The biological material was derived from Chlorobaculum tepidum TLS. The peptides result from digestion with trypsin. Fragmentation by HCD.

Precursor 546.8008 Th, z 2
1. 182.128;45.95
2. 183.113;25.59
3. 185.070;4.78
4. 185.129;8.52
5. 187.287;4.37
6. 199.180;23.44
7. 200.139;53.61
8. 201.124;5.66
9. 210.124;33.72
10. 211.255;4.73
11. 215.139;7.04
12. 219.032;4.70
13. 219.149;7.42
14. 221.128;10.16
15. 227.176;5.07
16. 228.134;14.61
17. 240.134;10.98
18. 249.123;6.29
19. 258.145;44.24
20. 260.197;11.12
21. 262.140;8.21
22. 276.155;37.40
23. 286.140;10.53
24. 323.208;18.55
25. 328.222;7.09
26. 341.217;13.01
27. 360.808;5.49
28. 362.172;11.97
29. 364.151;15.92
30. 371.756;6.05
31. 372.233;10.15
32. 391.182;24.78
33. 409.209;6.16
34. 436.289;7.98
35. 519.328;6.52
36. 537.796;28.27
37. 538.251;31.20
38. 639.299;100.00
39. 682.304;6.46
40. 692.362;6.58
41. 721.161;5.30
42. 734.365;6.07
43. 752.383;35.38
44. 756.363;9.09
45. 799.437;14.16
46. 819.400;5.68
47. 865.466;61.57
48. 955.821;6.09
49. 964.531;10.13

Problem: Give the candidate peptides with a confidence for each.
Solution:
1. QVLITFDEK	secure

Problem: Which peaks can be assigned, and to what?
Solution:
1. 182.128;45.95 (?)
2. 183.113;25.59 (?)
3. 185.070;4.78 (?)
4. 185.129;8.52 (?)
5. 187.287;4.37 (?)
6. 199.180;23.44 (internal LI-CO)
7. 200.139;53.61 (a2)
8. 201.124;5.66 (?)
9. 210.124;33.72 (b2-H2O)
10. 211.255;4.73 (?)
11. 215.139;7.04 (internal IT)
12. 219.032;4.70 (?)
13. 219.149;7.42 (?)
14. 221.128;10.16 (internal TF-CO)
15. 227.176;5.07 (internal LI)
16. 228.134;14.61 (b2)
17. 240.134;10.98 (?)
18. 249.123;6.29 (internal TF)
19. 258.145;44.24 (y2-H2O)
20. 260.197;11.12 (?)
21. 262.140;8.21 (?)
22. 276.155;37.40 (y2)
23. 286.140;10.53 (?)
24. 323.208;18.55 (b3-H2O)
25. 328.222;7.09 (internal LIT)
26. 341.217;13.01 (b3)
27. 360.808;5.49 (?)
28. 362.172;11.97 (?)
29. 364.151;15.92 (internal TFD)
30. 371.756;6.05 (?)
31. 372.233;10.15 (?)
32. 391.182;24.78 (y3)
33. 409.209;6.16 (?)
34. 436.289;7.98 (b4-H2O)
35. 519.328;6.52 (?)
36. 537.796;28.27 (precursor-H2O^2)
37. 538.251;31.20 (y4)
38. 639.299;100.00 (y5)
39. 682.304;6.46 (?)
40. 692.362;6.58 (?)
41. 721.161;5.30 (?)
42. 734.365;6.07 (y6-H2O)
43. 752.383;35.38 (y6)
44. 756.363;9.09 (?)
45. 799.437;14.16 (b7-H2O)
46. 819.400;5.68 (?)
47. 865.466;61.57 (y7)
48. 955.821;6.09 (?)
49. 964.531;10.13 (y8)

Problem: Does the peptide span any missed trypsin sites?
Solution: No, none.